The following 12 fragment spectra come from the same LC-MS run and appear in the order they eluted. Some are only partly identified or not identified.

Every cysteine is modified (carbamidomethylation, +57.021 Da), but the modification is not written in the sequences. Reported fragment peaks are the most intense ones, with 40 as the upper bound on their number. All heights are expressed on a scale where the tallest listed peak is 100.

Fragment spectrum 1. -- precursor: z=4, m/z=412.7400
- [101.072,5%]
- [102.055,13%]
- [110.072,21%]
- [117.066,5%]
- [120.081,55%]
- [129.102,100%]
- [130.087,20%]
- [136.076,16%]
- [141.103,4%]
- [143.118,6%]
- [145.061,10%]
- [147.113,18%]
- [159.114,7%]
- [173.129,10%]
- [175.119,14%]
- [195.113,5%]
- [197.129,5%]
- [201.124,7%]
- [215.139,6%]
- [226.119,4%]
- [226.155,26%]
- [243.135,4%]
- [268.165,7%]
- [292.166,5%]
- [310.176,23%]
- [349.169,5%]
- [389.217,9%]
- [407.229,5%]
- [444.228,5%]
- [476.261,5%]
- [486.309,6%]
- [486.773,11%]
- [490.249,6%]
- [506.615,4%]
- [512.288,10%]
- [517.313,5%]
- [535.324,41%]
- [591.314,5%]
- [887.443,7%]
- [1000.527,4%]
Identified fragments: immonium E (102.055), y1-H2O (129.102), y1-NH3 (130.087), immonium Y (136.076), y1 (147.113), a2 (173.129), b2 (201.124), y4²⁺ (268.165), y2-H2O (292.166), y2 (310.176), internal-PKY (389.217), y13³⁺ (512.288), y4-H2O (517.313), y4 (535.324), b9 (1000.527)
Top candidate: ISGDKKLEEIPKYK (prob. 90%)
Elemental formula: C75H126N18O23
Explained intensity: 55%
Cleavages seen: 6 of 13

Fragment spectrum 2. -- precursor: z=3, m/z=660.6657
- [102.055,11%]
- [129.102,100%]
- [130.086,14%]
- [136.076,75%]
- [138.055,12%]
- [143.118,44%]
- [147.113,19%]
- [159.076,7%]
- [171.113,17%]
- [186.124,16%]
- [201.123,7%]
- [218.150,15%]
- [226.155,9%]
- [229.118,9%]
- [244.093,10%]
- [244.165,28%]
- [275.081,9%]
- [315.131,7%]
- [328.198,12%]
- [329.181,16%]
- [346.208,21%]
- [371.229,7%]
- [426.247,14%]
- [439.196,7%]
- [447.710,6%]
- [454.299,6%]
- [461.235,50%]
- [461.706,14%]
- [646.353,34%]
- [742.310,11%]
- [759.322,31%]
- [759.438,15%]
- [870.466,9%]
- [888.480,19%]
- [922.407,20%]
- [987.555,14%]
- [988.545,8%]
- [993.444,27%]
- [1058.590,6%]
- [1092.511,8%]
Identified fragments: immonium E (102.055), y1-H2O (129.102), y1-NH3 (130.086), immonium Y (136.076), internal-AV-CO (143.118), y1 (147.113), internal-AV (171.113), internal-GK (186.124), y2-NH3 (201.123), y2 (218.150), internal-VE (229.118), internal-EN (244.093), internal-NC (275.081), internal-N[+0.9840]QA (315.131), y3-H2O (328.198), y3-NH3 (329.181), y3 (346.208), b3 (371.229), y4 (461.235), b7²⁺ (461.706), y6 (646.353), b6-NH3 (742.310), y7 (759.438), y8-H2O (870.466), y8 (888.480), b7 (922.407), y9 (987.555), b8 (993.444), y10 (1058.590), b9 (1092.511)
Top candidate: KLENCNYAVELGKN[+0.9840]QAK (prob. 98%)
Elemental formula: C84H138N24O29S
Explained intensity: 83%
Cleavages seen: 10 of 16

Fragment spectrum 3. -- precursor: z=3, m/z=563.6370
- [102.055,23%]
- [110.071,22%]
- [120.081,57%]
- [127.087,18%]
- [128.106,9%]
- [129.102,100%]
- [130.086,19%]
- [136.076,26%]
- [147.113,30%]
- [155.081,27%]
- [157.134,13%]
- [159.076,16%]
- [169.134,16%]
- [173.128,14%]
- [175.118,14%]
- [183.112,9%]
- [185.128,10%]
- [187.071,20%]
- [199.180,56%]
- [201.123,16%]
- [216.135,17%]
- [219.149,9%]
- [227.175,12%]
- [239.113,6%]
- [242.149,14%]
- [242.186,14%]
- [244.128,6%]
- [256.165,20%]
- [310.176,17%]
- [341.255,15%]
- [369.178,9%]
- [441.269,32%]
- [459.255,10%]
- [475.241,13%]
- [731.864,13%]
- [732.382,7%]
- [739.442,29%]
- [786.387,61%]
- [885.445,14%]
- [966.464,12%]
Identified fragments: immonium H (110.071), immonium F (120.081), y1-H2O (129.102), y1-NH3 (130.086), immonium Y (136.076), y1 (147.113), a2 (199.180), b2 (227.175), y2 (310.176), internal-GPVD (369.178), b9²⁺ (459.255), y13²⁺ (731.864), y8 (966.464)
Top candidate: LLGPVDKGHDVTFYK (prob. 90%)
Elemental formula: C79H121N19O22
Explained intensity: 45%
Cleavages seen: 5 of 14

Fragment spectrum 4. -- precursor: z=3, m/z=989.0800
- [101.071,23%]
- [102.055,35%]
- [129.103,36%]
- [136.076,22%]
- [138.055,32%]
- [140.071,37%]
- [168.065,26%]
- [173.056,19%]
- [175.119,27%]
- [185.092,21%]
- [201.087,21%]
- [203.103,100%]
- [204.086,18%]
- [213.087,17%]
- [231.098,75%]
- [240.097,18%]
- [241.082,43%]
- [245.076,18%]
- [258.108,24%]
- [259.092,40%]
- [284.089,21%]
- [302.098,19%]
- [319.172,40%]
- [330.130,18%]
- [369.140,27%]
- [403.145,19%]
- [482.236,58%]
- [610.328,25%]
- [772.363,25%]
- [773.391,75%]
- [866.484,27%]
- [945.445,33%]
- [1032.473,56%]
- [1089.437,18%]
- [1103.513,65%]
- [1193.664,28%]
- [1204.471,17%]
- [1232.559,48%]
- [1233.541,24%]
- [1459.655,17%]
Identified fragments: immonium Q (101.071), immonium E (102.055), immonium Y (136.076), internal-GD (173.056), y1 (175.119), internal-EA (201.087), a2 (203.103), b2-H2O (213.087), b2 (231.098), internal-EQ-H2O (240.097), internal-EE-H2O (241.082), internal-DE (245.076), internal-EQ (258.108), internal-EE (259.092), internal-EGD-H2O (284.089), internal-EGD (302.098), y3 (319.172), internal-EEA (330.130), b4 (403.145), y4 (482.236), y5 (610.328), y6 (773.391), y8 (945.445), y9 (1032.473), y10 (1103.513), y11 (1232.559)
Top candidate: TEGDEEAEEEQEENLEASGDYKYSGR picked at isotope +1 (prob. 90%)
Elemental formula: C120H178N32O56
Explained intensity: 73%
Cleavages seen: 11 of 25

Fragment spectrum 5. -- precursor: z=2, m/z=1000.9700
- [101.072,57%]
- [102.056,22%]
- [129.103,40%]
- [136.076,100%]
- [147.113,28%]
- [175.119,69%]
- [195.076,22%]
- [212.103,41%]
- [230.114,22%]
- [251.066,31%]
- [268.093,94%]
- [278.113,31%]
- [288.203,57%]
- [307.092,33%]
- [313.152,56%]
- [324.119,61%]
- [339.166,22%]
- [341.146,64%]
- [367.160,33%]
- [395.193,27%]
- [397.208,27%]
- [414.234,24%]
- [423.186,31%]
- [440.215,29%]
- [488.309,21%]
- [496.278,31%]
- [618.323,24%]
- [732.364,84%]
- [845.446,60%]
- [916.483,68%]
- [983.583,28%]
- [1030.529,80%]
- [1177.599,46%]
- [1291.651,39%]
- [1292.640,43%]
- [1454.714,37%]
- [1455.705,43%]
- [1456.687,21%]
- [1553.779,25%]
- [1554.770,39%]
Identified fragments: immonium Q (101.072), immonium E (102.056), immonium Y (136.076), y1 (175.119), internal-YN (278.113), y2 (288.203), y5 (618.323), y6 (732.364), y7 (845.446), y8 (916.483), y9 (1030.529), y10 (1177.599), y11 (1291.651), y12 (1454.714), y12 M+1 (1455.705), y13 (1553.779), y13 M+1 (1554.770)
Top candidate: [+43.0058]-M[+15.9949]QEVYNFNAINNSEIR (prob. 90%)
Elemental formula: C84H129N25O30S
Explained intensity: 51%
Cleavages seen: 11 of 15

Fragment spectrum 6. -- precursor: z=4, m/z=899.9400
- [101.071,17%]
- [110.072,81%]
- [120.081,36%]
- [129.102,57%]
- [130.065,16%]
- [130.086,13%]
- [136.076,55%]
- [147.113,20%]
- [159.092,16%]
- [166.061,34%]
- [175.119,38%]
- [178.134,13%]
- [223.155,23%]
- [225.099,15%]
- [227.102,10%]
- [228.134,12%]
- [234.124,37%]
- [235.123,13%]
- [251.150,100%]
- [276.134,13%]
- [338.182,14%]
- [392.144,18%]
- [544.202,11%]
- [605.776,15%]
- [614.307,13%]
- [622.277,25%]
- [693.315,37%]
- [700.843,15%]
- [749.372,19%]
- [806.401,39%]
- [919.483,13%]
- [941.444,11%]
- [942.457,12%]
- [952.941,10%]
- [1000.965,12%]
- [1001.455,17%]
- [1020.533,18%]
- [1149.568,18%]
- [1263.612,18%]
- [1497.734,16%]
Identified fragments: immonium Q (101.071), immonium H (110.072), immonium F (120.081), immonium W (159.092), y1 (175.119), a2 (223.155), internal-HS (225.099), internal-QV (228.134), b4-H2O²⁺ (234.124), b2 (251.150), internal-FQ (276.134), b3 (338.182), b10²⁺ (605.776), y6 (622.277), y7 (693.315), y13²⁺ (700.843), y14²⁺ (749.372), y8 (806.401), y9 (919.483), y17-NH3²⁺ (941.444), y10 (1020.533), y11 (1149.568), y12 (1263.612), y14 (1497.734)
Top candidate: LHSFESHKDEIFQVQWSPHNETILASSGTDR picked at isotope +1 (prob. 90%)
Elemental formula: C158H235N45O52
Explained intensity: 66%
Cleavages seen: 13 of 30

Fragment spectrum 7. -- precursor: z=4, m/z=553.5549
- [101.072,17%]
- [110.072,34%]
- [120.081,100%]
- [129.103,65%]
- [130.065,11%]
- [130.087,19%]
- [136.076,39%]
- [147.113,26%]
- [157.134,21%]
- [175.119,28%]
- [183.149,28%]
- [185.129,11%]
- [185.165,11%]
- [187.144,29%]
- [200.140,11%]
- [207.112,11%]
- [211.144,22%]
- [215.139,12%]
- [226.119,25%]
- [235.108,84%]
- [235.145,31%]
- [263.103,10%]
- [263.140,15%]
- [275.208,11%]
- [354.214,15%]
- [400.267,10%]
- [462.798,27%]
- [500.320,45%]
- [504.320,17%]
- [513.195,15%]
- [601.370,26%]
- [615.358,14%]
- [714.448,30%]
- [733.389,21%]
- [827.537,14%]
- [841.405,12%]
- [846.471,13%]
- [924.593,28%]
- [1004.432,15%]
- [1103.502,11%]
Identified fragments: immonium Q (101.072), immonium F (120.081), y1-H2O (129.103), y1-NH3 (130.087), y1 (147.113), internal-IA-CO (157.134), internal-PL-CO (183.149), internal-IA (185.129), internal-IT-CO (187.144), internal-PL (211.144), internal-IT (215.139), internal-PQ (226.119), a2 (235.108), b2 (263.103), y2 (275.208), internal-KPQ (354.214), y8²⁺ (462.798), y4 (500.320), internal-PQDGD (513.195), y5 (601.370), y6 (714.448), y7 (827.537), y8 (924.593), b9 (1004.432), b10 (1103.502)
Top candidate: N[+0.9840]FTKPQDGDVIAPLITPQKK (prob. 98%)
Elemental formula: C100H163N25O31
Explained intensity: 72%
Cleavages seen: 10 of 19

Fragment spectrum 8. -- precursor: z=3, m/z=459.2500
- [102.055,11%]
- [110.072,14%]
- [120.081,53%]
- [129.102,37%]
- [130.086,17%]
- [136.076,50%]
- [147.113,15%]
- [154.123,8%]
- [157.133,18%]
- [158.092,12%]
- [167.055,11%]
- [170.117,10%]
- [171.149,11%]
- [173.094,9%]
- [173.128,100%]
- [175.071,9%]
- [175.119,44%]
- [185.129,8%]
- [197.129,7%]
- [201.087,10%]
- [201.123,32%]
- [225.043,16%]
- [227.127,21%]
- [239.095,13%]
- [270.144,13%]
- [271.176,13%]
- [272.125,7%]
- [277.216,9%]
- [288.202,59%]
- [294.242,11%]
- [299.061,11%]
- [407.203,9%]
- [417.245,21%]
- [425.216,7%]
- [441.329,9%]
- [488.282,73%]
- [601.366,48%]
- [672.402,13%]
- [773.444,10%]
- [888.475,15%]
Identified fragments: immonium E (102.055), internal-AL-CO (157.133), y1-NH3 (158.092), internal-TA (173.094), a2 (173.128), internal-SS (175.071), y1 (175.119), internal-AL (185.129), internal-AE (201.087), b2 (201.123), b3-H2O (270.144), y2-NH3 (271.176), y2 (288.202), y3 (417.245), y4 (488.282), y5 (601.366), y6 (672.402), y7 (773.444)
Top candidate: SLSSLDTALAELR (prob. 90%)
Elemental formula: C58H102N16O22
Explained intensity: 58%
Cleavages seen: 8 of 12

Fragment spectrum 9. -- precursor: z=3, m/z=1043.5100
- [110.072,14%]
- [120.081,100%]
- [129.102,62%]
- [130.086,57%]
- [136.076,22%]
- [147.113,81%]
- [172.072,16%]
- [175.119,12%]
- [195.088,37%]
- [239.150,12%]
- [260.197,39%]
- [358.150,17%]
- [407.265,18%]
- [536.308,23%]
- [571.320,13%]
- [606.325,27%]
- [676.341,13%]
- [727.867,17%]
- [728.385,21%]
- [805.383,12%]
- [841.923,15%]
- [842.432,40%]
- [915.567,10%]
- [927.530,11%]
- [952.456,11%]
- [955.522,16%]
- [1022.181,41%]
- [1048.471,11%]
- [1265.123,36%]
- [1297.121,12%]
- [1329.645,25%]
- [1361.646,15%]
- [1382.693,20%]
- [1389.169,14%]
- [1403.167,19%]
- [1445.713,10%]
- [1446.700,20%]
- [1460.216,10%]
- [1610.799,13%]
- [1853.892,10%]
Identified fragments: b2-NH3²⁺ (120.081), y1-H2O (129.102), y1-NH3 (130.086), y1 (147.113), b2-NH3 (239.150), y2 (260.197), y3 (407.265), y4 (536.308), y10²⁺ (606.325), y12²⁺ (727.867), y14²⁺ (841.923), b7 (842.432), a8 (927.530), b8 (955.522), precursor-CH4SO³⁺ (1022.181), b23²⁺ (1297.121), b24²⁺ (1361.646), b13-CH4SO (1382.693), b13 (1446.700), b15-CH4SO (1610.799), b17-CH4SO (1853.892)
Top candidate: VREITENLM[+15.9949]ATGDLDQDGRISFDEFIK (prob. 90%)
Elemental formula: C134H214N36O48S
Explained intensity: 67%
Cleavages seen: 9 of 26

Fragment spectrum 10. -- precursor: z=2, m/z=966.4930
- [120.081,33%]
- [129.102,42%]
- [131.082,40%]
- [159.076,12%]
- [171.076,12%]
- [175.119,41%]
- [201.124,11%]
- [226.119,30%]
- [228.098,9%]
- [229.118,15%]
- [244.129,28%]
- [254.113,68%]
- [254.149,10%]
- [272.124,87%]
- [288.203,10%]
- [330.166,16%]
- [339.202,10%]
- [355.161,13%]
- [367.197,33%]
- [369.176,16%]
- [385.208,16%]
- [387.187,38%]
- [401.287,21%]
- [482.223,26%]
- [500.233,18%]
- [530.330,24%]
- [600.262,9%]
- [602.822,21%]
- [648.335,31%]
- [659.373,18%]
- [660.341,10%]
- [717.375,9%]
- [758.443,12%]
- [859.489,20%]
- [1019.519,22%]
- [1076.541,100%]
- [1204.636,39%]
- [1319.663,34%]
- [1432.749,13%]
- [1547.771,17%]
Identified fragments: internal-GT-CO (131.082), internal-GT (159.076), b2 (171.076), y1 (175.119), internal-TV (201.124), internal-LD (229.118), a3 (244.129), b3-H2O (254.113), b3 (272.124), y2 (288.203), internal-TLD (330.166), b4-H2O (367.197), b4 (385.208), internal-GTLD (387.187), y3 (401.287), b5-H2O (482.223), b5 (500.233), y4 (530.330), y10²⁺ (602.822), y5 (659.373), y11²⁺ (660.341), y6 (758.443), y7 (859.489), y8 (1019.519), y9 (1076.541), y10 (1204.636), y11 (1319.663), y12 (1432.749), y13 (1547.771)
Top candidate: [+42.0106]-AGTLDLDKGCTVEELLR (prob. 99%)
Elemental formula: C81H138N22O30S
Explained intensity: 79%
Cleavages seen: 15 of 16

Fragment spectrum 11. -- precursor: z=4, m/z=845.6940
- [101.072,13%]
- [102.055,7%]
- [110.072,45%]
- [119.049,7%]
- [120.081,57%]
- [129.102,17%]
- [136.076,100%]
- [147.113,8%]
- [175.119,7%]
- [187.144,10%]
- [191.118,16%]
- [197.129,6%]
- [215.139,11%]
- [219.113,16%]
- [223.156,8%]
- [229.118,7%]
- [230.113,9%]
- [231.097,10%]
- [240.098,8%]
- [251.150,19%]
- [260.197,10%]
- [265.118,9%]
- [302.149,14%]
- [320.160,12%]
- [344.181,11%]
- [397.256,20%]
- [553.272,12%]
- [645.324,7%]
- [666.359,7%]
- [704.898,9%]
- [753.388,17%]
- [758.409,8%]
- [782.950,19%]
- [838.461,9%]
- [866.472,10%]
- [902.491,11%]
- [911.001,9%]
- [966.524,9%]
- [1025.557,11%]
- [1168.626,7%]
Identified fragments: immonium Q (101.072), immonium E (102.055), immonium H (110.072), immonium F (120.081), y1-H2O (129.102), immonium Y (136.076), y1 (147.113), internal-TL-CO (187.144), a2 (191.118), internal-TL-H2O (197.129), internal-TL (215.139), b2 (219.113), internal-IH-CO (223.156), internal-VE (229.118), internal-TQ (230.113), internal-TE (231.097), internal-IH (251.150), y2 (260.197), internal-YT (265.118), b3-H2O (302.149), b3 (320.160), internal-LTE (344.181), y3 (397.256), b6-H2O (645.324), y12²⁺ (704.898), b7-H2O (758.409), y14²⁺ (782.950), y15-NH3²⁺ (838.461), y16-NH3²⁺ (902.491), y16²⁺ (911.001), y17-NH3²⁺ (966.524), y18²⁺ (1025.557)
Top candidate: FATLTELVEYYTQQQGVLQDRDGTIIHLK (prob. 90%)
Elemental formula: C152H239N39O48
Explained intensity: 88%
Cleavages seen: 9 of 28

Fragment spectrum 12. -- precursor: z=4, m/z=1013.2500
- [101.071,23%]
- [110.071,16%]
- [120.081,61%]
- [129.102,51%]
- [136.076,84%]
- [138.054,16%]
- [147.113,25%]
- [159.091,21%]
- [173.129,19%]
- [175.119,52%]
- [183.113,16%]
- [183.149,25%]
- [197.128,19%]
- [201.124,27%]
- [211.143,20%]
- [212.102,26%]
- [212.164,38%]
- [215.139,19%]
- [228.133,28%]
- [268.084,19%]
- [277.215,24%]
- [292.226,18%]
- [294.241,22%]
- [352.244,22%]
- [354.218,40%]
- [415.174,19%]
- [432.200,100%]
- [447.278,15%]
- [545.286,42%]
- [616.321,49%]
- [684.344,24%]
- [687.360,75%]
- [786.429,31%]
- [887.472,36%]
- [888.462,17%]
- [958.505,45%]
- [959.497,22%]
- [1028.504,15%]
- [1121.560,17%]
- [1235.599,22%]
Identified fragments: immonium Q (101.071), immonium Y (136.076), immonium W (159.091), a2 (173.129), y1 (175.119), b2-H2O (183.113), internal-PL-CO (183.149), internal-TL-H2O (197.128), b2 (201.124), internal-PL (211.143), internal-NP (212.102), internal-TL (215.139), internal-LN (228.133), y3-NH3 (415.174), y3 (432.200), y4 (545.286), y5 (616.321), y6 (687.360), y7 (786.429), y8 (887.472), y9 (958.505), b9 (1028.504), y10 (1121.560), y11 (1235.599)
Top candidate: VTEELWQAALSTLNPNPTDSCPLYLNYATVAALPCR picked at isotope +1 (prob. 80%)

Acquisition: The sample comes from Homo sapiens. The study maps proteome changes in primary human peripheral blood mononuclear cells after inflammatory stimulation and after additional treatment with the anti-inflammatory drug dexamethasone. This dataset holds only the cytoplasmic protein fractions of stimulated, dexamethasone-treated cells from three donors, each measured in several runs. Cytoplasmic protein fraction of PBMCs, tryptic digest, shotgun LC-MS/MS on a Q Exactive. Recorded for this sample: material: peripheral blood mononuclear cells; treatment: inflammatory stimulation plus dexamethasone; extract: cytoplasmic proteins. The protease used was trypsin. MS2 fragmentation method: HCD.